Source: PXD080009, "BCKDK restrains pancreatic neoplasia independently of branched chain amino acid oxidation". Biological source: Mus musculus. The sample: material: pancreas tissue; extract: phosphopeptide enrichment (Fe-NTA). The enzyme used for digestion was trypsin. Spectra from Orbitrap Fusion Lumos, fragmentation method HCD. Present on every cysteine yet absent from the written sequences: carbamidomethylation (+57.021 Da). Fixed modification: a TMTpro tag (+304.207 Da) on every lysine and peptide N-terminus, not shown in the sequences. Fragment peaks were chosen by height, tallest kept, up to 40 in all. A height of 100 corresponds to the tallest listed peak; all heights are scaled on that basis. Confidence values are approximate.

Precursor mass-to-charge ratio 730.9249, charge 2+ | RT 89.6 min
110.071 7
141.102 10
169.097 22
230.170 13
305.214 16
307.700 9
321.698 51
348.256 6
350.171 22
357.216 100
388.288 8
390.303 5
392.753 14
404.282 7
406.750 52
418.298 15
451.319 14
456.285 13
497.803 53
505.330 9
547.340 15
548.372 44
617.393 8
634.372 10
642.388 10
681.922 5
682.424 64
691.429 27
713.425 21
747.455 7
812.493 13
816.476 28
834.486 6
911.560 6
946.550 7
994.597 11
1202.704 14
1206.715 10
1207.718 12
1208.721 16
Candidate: VTHAVVTVPAY
Est. probability: 99%
Modifications: only the fixed ones
Elemental formula: C62[13C]7H110N14[15N]2O18
Calculated monoisotopic mass: 1459.8360 Da
Bonds covered: 8 of 10
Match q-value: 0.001
Peptide ends: one end was not made by the enzyme
Stretches of unproven order: T7-V8, A10-Y11
Ion assignments:
* 110.071 = Imm-H
* 305.214 = tag ion
* 350.171 = y3
* 404.282 = b1
* 406.750 = b5^2
* 456.285 = b6^2
* 497.803 = b7-18^2
* 505.330 = b2
* 547.340 = b8-18^2
* 642.388 = b3
* 713.425 = b4
* 812.493 = b5
* 911.560 = b6
* 994.597 = b7-18
* 1208.721 = b9